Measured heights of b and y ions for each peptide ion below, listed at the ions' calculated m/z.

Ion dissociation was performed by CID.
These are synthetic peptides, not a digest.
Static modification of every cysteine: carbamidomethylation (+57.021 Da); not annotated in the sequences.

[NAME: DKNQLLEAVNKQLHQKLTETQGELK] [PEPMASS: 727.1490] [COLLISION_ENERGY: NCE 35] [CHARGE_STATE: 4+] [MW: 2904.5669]
Product m/z	norm. int.	label
244.129	74	b2
260.197	95	y2
300.161	11	b5^2
338.187	11	y6^2
356.703	53	b6^2
358.172	32	b3
421.224	11	b7^2
425.570	21	y11^3
446.261	42	y4
453.232	21	y8^2
456.743	11	b8^2
461.253	11	b12^3
486.231	32	b4
498.947	21	b13^3
506.277	21	b9^2
508.951	11	y13^3
544.634	21	b14^3
551.637	21	y14^3
563.299	32	b10^2
574.320	105	y5
587.320	74	b15^3
594.335	53	y15^3
599.315	74	b5
627.346	53	b11^2
630.018	252	b16^3
632.350	84	y16^3
637.851	63	y11^2
665.372	95	y17^3
667.713	252	b17^3
675.367	126	y6
689.052	189	y18^3
691.375	137	b12^2
701.395	242	b18^3
706.381	273	y12^2
712.399	179	b6
732.066	21	y19^3
744.410	105	b19^3
747.917	32	b13^2
762.923	74	y13^2
769.760	242	y20^3
778.092	53	b20^3
804.410	158	y7
807.455	116	y21^3
816.447	242	b14^2
820.778	53	b21^3
826.952	147	y14^2
839.786	84	b22^3
841.441	105	b7
850.141	305	y22^3
880.476	126	b15^2
882.800	694	b23^3
888.156	999	y23^3
890.999	74	y15^2
905.457	326	y8
912.479	137	b8
920.494	305	b24^3
930.854	74	y24^3
944.524	53	b16^2
948.021	294	y16^2
997.555	126	y17^2
1001.066	32	b17^2
1011.547	42	b9
1018.542	273	y9
1033.074	137	y18^2
1051.589	21	b18^2
1097.595	116	y19^2
1116.111	21	b19^2
1125.590	32	b10
1146.636	95	y10
1154.137	84	y20^2
1210.679	21	y21^2
1253.685	11	b11
1259.175	21	b22^2
1274.695	21	y11
END

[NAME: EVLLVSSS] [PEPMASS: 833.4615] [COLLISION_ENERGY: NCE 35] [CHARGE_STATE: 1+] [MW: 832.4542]
Product m/z	norm. int.	label
342.202	150	b3
379.182	30	y4
455.286	370	b4
492.266	100	y5
554.355	999	b5
605.350	160	y6
641.387	410	b6
728.419	390	b7
END

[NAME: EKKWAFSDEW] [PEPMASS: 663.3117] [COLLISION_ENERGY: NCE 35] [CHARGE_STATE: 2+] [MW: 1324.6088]
Product m/z	norm. int.	label
205.097	203	y1
258.145	34	b2
334.140	186	y2
386.240	51	b3
395.716	17	b6^2
439.232	17	b7^2
449.167	102	y3
496.745	119	b8^2
534.743	152	y8^2
536.199	203	y4
561.267	999	b9^2
572.319	152	b4
598.790	237	y9^2
643.356	288	b5
683.267	152	y5
754.304	169	y6
790.425	119	b6
877.457	51	b7
940.384	102	y7
992.484	356	b8
1068.479	186	y8
1121.526	305	b9
1196.573	17	y9
END

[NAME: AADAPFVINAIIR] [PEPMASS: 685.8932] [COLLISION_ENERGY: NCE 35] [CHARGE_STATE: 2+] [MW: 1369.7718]
Product m/z	norm. int.	label
258.108	120	b3
288.203	60	y2
329.146	170	b4
401.287	70	y3
426.198	30	b5
472.324	40	y4
521.824	500	y9^2
557.343	100	y10^2
573.267	20	b6
586.367	170	y5
614.856	50	y11^2
672.335	150	b7
699.451	300	y6
785.419	90	b8
798.520	80	y7
899.462	30	b9
945.588	70	y8
970.499	40	b10
1042.641	999	y9
1083.583	80	b11
1113.678	20	y10
1196.667	60	b12
1228.705	30	y11
END

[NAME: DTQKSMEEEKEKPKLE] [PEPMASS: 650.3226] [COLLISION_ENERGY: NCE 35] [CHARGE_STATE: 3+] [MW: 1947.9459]
Product m/z	norm. int.	label
195.123	21	y3^2
217.082	32	b2
243.650	21	y4^2
261.145	107	y2
345.140	32	b3
346.158	21	b6^2
372.219	32	y6^2
389.239	43	y3
436.266	183	y7^2
473.235	54	b4
475.200	21	b8^2
486.292	322	y4
500.787	236	y8^2
539.721	32	b9^2
560.267	75	b5
565.309	204	y9^2
614.387	247	y5
629.830	258	y10^2
668.290	75	b11^2
691.308	21	b6
695.350	161	y11^2
732.338	161	b12^2
738.866	999	y12^2
743.430	269	y6
780.864	54	b13^2
802.914	849	y13^2
820.351	97	b7
844.912	397	b14^2
866.943	172	y14^2
871.525	118	y7
901.454	140	b15^2
917.467	21	y15^2
949.393	118	b8
1000.567	43	y8
1078.436	64	b9
1129.610	21	y9
1206.531	21	b10
1463.668	21	b12
END

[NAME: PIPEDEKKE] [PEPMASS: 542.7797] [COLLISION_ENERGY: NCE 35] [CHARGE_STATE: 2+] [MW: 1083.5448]
Product m/z	norm. int.	label
211.144	200	b2
276.155	20	y2
404.250	50	y3
437.711	689	y7^2
469.253	100	b8^2
494.253	40	y8^2
533.293	140	y4
552.266	20	b5
648.320	30	y5
681.309	30	b6
809.404	20	b7
874.415	999	y7
END

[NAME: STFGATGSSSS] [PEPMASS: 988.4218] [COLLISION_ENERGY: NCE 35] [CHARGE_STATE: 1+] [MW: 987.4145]
Product m/z	norm. int.	label
367.146	18	y4
424.167	36	y5
464.214	54	b5
525.215	708	y6
565.262	218	b6
596.252	200	y7
622.283	218	b7
653.274	563	y8
709.315	418	b8
796.347	527	b9
800.342	999	y9
883.379	745	b10
901.390	18	y10
END

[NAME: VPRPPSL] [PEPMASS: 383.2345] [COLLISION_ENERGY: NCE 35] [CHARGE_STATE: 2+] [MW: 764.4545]
Product m/z	norm. int.	label
132.102	20	y1
197.128	40	b2
225.645	20	b4^2
317.687	70	b6^2
333.700	999	y6^2
353.230	40	b3
413.239	70	y4
569.341	150	y5
634.367	60	b6
666.393	260	y6
END

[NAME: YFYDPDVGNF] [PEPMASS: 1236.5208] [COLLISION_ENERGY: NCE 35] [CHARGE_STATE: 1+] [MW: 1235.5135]
Product m/z	norm. int.	label
436.219	20	y4
589.229	110	b4
648.299	999	y6
763.326	210	y7
801.309	120	b6
900.377	939	b7
926.389	190	y8
957.399	230	b8
1071.442	549	b9
1073.457	20	y9
END